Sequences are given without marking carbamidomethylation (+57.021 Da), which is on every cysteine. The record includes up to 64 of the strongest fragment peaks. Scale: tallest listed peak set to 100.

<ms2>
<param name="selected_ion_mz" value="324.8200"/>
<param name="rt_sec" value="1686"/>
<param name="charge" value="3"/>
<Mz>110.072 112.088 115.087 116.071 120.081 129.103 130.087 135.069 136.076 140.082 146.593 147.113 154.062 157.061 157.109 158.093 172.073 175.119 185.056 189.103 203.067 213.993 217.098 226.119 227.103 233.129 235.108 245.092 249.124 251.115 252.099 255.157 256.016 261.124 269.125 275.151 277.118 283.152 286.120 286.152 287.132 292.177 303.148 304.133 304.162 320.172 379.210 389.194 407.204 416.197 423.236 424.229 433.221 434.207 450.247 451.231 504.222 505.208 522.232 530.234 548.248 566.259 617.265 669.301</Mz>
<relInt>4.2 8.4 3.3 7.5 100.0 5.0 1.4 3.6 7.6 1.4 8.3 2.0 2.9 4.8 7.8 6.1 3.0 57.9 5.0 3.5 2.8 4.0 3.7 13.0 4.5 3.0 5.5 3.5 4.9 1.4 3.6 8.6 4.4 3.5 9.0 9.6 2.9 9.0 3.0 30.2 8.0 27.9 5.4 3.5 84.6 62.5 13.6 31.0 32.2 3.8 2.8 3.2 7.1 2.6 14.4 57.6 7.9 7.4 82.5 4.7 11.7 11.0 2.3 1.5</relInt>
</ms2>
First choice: RYSDFER, 0.90
Mods: none
Protein: Sorting nexin-21 (SNX21, Q969T3)
Protein positions: 171-177
Annotation: 112.088 immonium R-17; 120.081 immonium F; 136.076 immonium Y; 157.109 y1-18; 158.093 y1-17; 175.119 y1; 185.056 internal SD-18; 203.067 internal SD; 226.119 y3(2+); 249.124 internal FE-28; 277.118 internal FE; 286.152 y2-18; 292.177 a2; 303.148 b2-17; 304.162 y2; 320.172 b2; 379.210 a3; 389.194 b3-18; 407.204 b3; 433.221 y3-18; 434.207 y3-17; 451.231 y3; 504.222 b4-18; 505.208 b4-17; 522.232 b4; 548.248 y4-18; 566.259 y4; 669.301 b5

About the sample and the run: Source species: Homo sapiens. The protease here was trypsin. These are HCD spectra.